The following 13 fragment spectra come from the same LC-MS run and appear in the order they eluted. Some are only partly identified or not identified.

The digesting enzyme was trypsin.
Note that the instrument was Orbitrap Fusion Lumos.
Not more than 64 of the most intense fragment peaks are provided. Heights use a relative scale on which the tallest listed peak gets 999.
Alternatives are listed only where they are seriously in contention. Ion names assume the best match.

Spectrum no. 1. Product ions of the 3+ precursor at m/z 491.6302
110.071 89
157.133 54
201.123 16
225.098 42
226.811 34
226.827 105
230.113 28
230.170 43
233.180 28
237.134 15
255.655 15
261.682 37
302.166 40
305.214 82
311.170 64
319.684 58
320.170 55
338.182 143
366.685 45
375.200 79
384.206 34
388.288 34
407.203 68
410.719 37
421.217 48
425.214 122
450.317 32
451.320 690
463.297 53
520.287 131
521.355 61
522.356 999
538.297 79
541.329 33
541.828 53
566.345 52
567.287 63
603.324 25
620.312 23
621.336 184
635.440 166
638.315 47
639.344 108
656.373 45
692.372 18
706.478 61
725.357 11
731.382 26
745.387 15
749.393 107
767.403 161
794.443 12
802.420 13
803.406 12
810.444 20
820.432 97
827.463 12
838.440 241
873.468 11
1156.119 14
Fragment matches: {"451.320": "y1", "522.356": "y2", "261.682": "y2^2", "635.440": "y3", "706.478": "y4", "201.123": "b2", "338.182": "b3", "425.214": "b4", "538.297": "b5", "639.344": "b6", "767.403": "b7", "384.206": "b7^2", "838.440": "b8", "407.203": "b4-18", "520.287": "b5-18", "621.336": "b6-18", "311.170": "b6-18^2", "749.393": "b7-18", "375.200": "b7-18^2", "820.432": "b8-18", "410.719": "b8-18^2", "810.444": "a8", "225.098": "internal HS", "230.113": "internal TQ", "237.134": "internal VH", "110.071": "immonium H", "305.214": "whole tag"}
Likeliest peptide: TVHSLTQALAK[TMTpro]
Probability: 0.99
Error: +0.3 ppm; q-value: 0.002

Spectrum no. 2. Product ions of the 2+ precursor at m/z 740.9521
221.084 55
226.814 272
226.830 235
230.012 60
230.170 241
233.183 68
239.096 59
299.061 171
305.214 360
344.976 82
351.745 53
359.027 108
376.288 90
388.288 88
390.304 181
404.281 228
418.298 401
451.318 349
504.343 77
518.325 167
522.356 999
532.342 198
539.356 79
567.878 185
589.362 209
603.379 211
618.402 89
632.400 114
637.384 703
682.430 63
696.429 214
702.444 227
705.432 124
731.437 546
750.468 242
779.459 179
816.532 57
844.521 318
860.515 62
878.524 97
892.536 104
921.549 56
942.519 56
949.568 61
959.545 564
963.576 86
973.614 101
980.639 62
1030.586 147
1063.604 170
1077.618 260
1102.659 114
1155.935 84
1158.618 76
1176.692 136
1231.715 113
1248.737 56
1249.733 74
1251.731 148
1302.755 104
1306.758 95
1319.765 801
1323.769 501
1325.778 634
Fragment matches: {"451.318": "y1", "522.356": "y2", "637.384": "y3", "750.468": "y4", "878.524": "y5", "949.568": "y6", "1063.604": "y7", "418.298": "b1", "532.342": "b2", "603.379": "b3", "731.437": "b4", "844.521": "b5", "959.545": "b6", "1030.586": "b7", "942.519": "b6-17", "390.304": "a1", "504.343": "a2", "305.214": "whole tag"}
Likeliest peptide: [TMTpro]-LNAQIN[Deamidated]AK[TMTpro]
Probability: 0.99
Error: -0.7 ppm; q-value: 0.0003; From protein: Membrane protein insertase YidC (yidC, Q6MGL3); Protein's organism: Bdellovibrio bacteriovorus

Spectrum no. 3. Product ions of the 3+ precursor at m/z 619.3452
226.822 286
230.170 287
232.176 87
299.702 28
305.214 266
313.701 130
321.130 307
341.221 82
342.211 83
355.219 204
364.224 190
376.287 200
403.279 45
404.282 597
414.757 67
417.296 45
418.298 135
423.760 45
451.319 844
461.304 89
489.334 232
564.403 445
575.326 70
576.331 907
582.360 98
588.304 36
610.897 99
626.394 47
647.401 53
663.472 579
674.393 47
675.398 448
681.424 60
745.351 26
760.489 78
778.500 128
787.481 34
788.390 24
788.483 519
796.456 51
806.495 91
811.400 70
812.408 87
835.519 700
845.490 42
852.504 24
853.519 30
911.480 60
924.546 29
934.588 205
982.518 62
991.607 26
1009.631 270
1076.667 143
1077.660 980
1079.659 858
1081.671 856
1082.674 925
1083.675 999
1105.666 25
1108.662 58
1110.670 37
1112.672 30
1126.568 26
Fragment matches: {"451.319": "y1", "582.360": "y2", "681.424": "y3", "341.221": "y3^2", "796.456": "y4", "911.480": "y5", "982.518": "y6", "418.298": "b1", "489.334": "b2", "626.394": "b3", "313.701": "b3^2", "364.224": "b4^2", "588.304": "b8^2", "355.219": "b4-18^2", "305.214": "whole tag"}
Likeliest peptide: [TMTpro]-IAHTFAN[Deamidated]DVMK[TMTpro]
Probability: 0.99
Error: -1.1 ppm; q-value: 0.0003; From protein: Tol-Pal system protein TolB (tolB, Q6MRB2); Protein's organism: Bdellovibrio bacteriovorus

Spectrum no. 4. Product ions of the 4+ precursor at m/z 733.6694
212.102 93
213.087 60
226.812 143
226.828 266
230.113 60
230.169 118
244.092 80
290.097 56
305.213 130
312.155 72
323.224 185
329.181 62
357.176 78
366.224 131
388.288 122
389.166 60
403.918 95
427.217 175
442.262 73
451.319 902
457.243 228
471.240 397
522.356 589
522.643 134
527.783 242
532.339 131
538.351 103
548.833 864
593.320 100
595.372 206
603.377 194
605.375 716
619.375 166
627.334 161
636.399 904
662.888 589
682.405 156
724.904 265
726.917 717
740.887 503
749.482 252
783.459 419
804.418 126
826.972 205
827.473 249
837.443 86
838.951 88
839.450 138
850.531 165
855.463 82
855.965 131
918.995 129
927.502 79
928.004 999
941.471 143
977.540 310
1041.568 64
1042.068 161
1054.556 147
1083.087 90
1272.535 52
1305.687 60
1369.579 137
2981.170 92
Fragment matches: {"451.319": "y1", "522.356": "y2", "636.399": "y3", "749.482": "y4", "850.531": "y5", "593.320": "b3", "548.833": "b5^2", "605.375": "b6^2", "662.888": "b7^2", "726.917": "b8^2", "783.459": "b9^2", "826.972": "b10^2", "928.004": "b12^2", "977.540": "b13^2", "1041.568": "b14^2", "619.375": "y3-17", "918.995": "b12-18^2", "1083.087": "b15-18^2", "212.102": "internal QT-18", "230.113": "internal QT", "244.092": "internal DQ", "290.097": "internal SSD", "329.181": "internal QLS", "357.176": "internal IDQ", "389.166": "internal SSDV", "442.262": "internal VQTL", "457.243": "internal QTLN", "305.213": "whole tag", "827.473": "b10^2+i"}
Likeliest peptide: [TMTpro]-SSNAK[TMTpro]IDQLSSDVQTLNAK[TMTpro]
Probability: 0.99
Error: -0.3 ppm; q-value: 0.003

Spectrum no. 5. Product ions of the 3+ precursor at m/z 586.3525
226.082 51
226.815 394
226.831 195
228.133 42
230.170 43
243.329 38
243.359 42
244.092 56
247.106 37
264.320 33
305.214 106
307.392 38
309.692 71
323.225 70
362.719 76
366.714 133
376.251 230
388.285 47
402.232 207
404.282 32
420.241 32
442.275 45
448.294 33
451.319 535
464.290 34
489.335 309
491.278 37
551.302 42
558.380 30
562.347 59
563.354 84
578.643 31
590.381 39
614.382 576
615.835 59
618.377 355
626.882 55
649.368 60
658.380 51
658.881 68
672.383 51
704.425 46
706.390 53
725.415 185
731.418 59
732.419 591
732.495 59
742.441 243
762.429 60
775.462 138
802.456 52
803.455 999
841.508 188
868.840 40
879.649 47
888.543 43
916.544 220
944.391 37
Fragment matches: {"451.319": "y1", "614.382": "y2", "742.441": "y3", "841.508": "y4", "376.251": "b1", "489.335": "b2", "618.377": "b3", "732.419": "b4", "803.455": "b5", "916.544": "b6", "725.415": "y3-17", "590.381": "a3", "704.425": "a4", "775.462": "a5", "888.543": "a6", "226.082": "internal EN-18", "228.133": "internal VQ", "244.092": "internal EN", "305.214": "whole tag"}
Likeliest peptide: [TMTpro]-AIENAIVQYK[TMTpro]
Probability: 0.99
Error: -1.3 ppm; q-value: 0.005; From protein: DNA binding HTH domain-containing protein (Bd1238, Q6MNL0); Protein's organism: Bdellovibrio bacteriovorus

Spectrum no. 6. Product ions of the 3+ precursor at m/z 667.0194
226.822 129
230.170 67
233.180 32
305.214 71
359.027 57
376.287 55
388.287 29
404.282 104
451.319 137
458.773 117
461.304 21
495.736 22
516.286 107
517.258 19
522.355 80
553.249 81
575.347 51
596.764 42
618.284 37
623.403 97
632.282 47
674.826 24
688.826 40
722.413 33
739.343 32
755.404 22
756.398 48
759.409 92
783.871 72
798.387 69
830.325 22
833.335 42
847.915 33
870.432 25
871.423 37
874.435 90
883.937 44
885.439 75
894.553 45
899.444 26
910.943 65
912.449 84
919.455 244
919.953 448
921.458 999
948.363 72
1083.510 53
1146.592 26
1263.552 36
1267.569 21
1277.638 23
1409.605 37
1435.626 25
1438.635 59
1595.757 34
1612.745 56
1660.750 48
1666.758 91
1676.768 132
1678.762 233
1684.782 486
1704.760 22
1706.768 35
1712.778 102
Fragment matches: none made
Likeliest peptide: none found

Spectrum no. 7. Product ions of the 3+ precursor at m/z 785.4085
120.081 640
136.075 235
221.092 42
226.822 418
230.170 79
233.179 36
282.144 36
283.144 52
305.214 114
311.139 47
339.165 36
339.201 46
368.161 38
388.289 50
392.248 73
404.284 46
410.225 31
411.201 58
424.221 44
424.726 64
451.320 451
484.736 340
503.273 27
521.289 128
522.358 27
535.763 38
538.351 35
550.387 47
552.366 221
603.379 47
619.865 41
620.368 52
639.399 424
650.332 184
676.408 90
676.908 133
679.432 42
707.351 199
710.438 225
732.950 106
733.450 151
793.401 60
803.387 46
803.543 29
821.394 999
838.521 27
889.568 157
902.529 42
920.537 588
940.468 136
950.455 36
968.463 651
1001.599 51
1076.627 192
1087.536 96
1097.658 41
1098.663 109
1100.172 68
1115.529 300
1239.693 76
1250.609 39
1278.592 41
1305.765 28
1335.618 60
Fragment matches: {"451.320": "y1", "552.366": "y2", "639.399": "y3", "710.438": "y4", "920.537": "y6", "1076.627": "y8", "1239.693": "y9", "392.248": "b1", "521.289": "b2", "650.332": "b3", "707.351": "b4", "821.394": "b5", "968.463": "b6", "1115.529": "b7", "1278.592": "b8", "1335.618": "b9", "902.529": "y6-18", "1001.599": "y7-18", "503.273": "b2-18", "803.387": "b5-18", "950.455": "b6-18", "793.401": "a5", "940.468": "a6", "1087.536": "a7", "221.092": "internal YG", "282.144": "internal E[Dehydrated]VA", "283.144": "internal FY-28", "311.139": "internal FY", "368.161": "internal FYG", "120.081": "immonium F", "136.075": "immonium Y", "305.214": "whole tag"}
Likeliest peptide: [TMTpro]-SEEGNFFYGVE[Dehydrated]VASTK[TMTpro]
Probability: 0.90
Error: -2.1 ppm; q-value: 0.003; From protein: Major outer membrane protein (Bd0427, Q6MQN4); Protein's organism: Bdellovibrio bacteriovorus

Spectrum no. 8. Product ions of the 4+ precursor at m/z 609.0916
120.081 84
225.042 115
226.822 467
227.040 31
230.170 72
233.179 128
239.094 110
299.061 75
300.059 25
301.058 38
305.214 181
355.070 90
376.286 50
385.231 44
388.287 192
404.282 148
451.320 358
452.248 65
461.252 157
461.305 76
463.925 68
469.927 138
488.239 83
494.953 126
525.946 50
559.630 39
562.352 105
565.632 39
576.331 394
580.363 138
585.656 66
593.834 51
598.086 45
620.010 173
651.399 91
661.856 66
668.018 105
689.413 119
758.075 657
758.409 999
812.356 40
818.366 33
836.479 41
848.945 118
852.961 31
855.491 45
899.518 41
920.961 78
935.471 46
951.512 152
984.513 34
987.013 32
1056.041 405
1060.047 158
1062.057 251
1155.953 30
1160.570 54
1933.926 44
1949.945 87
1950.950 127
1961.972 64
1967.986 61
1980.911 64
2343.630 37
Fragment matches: {"451.320": "y1", "580.363": "y2", "651.399": "y3", "899.518": "y5", "494.953": "y7^3", "620.010": "y10^3", "404.282": "b1", "461.305": "b2", "576.331": "b3", "689.413": "b4", "836.479": "b5", "951.512": "b6", "562.352": "y2-18", "376.286": "a1", "120.081": "immonium F", "305.214": "whole tag"}
Likeliest peptide: [TMTpro]-VGDLFDK[TMTpro]ETFAEK[TMTpro] with a sodium ion in place of a proton (+21.982 Da); the site is not settled
Probability: 0.90

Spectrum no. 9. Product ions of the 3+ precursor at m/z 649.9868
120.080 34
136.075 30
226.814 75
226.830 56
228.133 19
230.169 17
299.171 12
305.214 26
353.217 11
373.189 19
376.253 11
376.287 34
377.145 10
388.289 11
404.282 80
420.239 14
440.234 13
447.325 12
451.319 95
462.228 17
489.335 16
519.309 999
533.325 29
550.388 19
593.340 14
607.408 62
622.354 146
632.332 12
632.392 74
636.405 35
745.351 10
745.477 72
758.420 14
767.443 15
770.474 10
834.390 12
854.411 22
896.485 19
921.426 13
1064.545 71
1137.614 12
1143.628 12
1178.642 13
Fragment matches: {"462.228": "y4", "632.332": "y6", "834.390": "y8", "921.426": "y9", "376.253": "b1", "489.335": "b2", "636.405": "b3", "767.443": "b4", "896.485": "b5", "373.189": "y3-18", "120.080": "immonium F", "305.214": "whole tag"}
Likeliest peptide: [TMTpro]-ALFMEMSSN[Deamidated]GIAESR
Probability: 0.85
Error: -0.9 ppm; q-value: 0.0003; From protein: Guanosine monophosphate reductase (B9G79_10140, A0A1Z3N8V4); Protein's organism: Bdellovibrio bacteriovorus

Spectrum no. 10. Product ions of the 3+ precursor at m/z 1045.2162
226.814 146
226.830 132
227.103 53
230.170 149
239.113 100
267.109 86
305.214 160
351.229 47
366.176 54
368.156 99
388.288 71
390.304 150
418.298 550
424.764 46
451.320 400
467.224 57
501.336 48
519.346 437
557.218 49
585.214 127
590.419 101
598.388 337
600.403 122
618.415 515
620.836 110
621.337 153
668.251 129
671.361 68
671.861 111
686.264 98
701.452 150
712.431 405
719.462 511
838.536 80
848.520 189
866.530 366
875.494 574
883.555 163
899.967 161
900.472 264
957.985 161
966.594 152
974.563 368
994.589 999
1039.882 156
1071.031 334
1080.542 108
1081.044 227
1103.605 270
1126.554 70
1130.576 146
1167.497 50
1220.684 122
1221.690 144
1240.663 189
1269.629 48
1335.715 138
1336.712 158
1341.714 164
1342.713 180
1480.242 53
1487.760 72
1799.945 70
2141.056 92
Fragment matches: {"451.320": "y1", "598.388": "y2", "712.431": "y3", "875.494": "y4", "974.563": "y5", "1103.605": "y6", "1240.663": "y7", "620.836": "y7^2", "1341.714": "y8", "671.361": "y8^2", "899.967": "y13^2", "418.298": "b1", "519.346": "b2", "618.415": "b3", "719.462": "b4", "866.530": "b5", "994.589": "b6", "1220.684": "b8", "1335.715": "b9", "1080.542": "b17^2", "501.336": "b2-18", "600.403": "b3-18", "701.452": "b4-18", "848.520": "b5-18", "390.304": "a1", "590.419": "a3", "838.536": "a5", "966.594": "a6", "227.103": "internal PE", "239.113": "internal TH", "267.109": "internal HE", "366.176": "internal HEV", "368.156": "internal THE", "467.224": "internal THEV", "585.214": "internal PEN[Deamidated]GGE", "305.214": "whole tag", "621.337": "y7^2+i", "671.861": "y8^2+i", "900.472": "y13^2+i", "1081.044": "b17^2+i", "1221.690": "b8+i", "1336.712": "b9+i", "1342.713": "y8+i"}
Likeliest peptide: [TMTpro]-LTVTFQPEN[Deamidated]GGETITHEVYNFK[TMTpro]
Probability: 0.99
Error: +0.1 ppm; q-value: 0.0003; From protein: Isocitrate dehydrogenase [NADP] (icdA, Q6MH39); Protein's organism: Bdellovibrio bacteriovorus

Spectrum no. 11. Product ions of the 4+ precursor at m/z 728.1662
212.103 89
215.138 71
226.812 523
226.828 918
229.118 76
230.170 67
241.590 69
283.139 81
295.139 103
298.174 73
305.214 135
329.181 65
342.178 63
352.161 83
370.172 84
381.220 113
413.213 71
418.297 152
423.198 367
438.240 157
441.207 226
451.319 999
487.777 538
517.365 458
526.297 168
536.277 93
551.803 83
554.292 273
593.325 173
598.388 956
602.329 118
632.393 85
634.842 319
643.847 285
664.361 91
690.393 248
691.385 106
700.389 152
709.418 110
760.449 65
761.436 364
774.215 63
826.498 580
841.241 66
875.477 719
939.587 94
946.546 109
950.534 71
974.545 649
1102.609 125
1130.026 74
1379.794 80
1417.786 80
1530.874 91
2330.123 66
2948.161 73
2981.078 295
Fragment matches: {"451.319": "y1", "598.388": "y2", "826.498": "y4", "939.587": "y5", "1379.794": "y11", "690.393": "y11^2", "418.297": "b1", "517.365": "b2", "632.393": "b3", "761.436": "b4", "875.477": "b5", "974.545": "b6", "1102.609": "b7", "1417.786": "b10", "1530.874": "b11", "709.418": "y3-18", "946.546": "a6", "215.138": "internal TL", "229.118": "internal VE", "283.139": "internal PAGG", "329.181": "internal VQT", "342.178": "internal NVQ", "370.172": "internal PAGGS", "441.207": "internal PAGGSA", "305.214": "whole tag"}
Likeliest peptide: [TMTpro]-LVN[Deamidated]ENVQTTLIPAGGSAIVEFK[TMTpro]
Probability: 0.98
Error: -1.7 ppm; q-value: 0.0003; From protein: Copper-containing nitrite reductase (Bd2608, Q6MK08); Protein's organism: Bdellovibrio bacteriovorus

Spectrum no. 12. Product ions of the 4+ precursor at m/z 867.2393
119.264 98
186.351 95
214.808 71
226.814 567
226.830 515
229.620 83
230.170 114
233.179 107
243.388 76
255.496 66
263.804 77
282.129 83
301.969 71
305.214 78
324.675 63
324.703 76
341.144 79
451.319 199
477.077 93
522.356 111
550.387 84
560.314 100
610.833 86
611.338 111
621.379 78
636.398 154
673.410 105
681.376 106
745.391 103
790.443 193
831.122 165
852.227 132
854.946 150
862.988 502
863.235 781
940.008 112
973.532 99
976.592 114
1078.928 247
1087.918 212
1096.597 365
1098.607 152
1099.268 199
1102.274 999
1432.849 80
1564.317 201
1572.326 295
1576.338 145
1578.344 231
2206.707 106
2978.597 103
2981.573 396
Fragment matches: {"451.319": "y1", "550.387": "y2", "976.592": "y6", "673.410": "y9^2", "560.314": "b5^2", "681.376": "b7^2", "790.443": "b9^2", "854.946": "b10^2", "940.008": "b12^2", "862.988": "precursor-17^4", "305.214": "whole tag", "863.235": "precursor-17^4+i"}
Likeliest peptide: [TMTpro]-SGK[TMTpro]SELEAFEVALENVRPTVEVK[TMTpro] and a sodium ion in place of a proton (+21.982 Da), position not fixed by the fragments
Probability: 0.40

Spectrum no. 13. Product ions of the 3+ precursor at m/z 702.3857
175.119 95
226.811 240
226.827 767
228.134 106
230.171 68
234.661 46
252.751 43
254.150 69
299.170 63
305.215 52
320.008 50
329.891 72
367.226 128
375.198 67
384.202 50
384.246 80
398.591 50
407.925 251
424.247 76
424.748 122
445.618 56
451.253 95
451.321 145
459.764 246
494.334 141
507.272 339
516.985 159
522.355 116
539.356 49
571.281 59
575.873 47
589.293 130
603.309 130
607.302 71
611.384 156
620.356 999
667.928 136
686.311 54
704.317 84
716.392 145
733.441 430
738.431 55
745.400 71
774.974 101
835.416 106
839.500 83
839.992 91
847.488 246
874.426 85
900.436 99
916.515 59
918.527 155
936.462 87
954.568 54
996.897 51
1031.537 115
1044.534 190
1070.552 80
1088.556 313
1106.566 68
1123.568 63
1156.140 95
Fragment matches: none made
Likeliest peptide: unassigned